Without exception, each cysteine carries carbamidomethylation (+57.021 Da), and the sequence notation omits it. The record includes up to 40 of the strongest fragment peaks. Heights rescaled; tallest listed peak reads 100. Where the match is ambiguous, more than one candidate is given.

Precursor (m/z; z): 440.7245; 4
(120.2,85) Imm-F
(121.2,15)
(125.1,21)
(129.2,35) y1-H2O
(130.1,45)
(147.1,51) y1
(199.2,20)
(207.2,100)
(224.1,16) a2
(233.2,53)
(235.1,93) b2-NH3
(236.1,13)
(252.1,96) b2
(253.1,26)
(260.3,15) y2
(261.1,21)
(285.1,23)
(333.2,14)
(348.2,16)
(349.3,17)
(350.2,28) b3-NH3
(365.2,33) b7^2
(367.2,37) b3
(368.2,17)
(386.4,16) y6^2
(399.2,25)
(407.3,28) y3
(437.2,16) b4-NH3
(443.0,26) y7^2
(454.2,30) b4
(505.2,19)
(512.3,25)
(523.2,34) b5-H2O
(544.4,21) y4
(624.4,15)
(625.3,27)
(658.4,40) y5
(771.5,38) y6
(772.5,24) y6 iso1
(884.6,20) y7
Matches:
- NHDSSTSFLLNHFLK [99%]
Mods: none | Chemical formula: C79H118N22O24 | Theoretical neutral mass: 1758.8689 Da | Precursor error: -0.0 ppm | Bonds covered: 11 of 14 | Precursor neutral mass: 1758.869 Da

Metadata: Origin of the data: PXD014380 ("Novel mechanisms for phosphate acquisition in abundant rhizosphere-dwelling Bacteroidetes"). The analysed material came from Flavobacterium sp. 316. Conditions of this sample: strain: DSM2064 (UW101); treatment: phosphate replete; dose: 1.4 mM KH2PO4; medium: Minimal A medium with glucose. Proteins were digested with trypsin. Measurements were performed with Orbitrap Fusion ETD as the instrument. Low-resolution MS/MS; allow 0.5 m/z on fragment masses.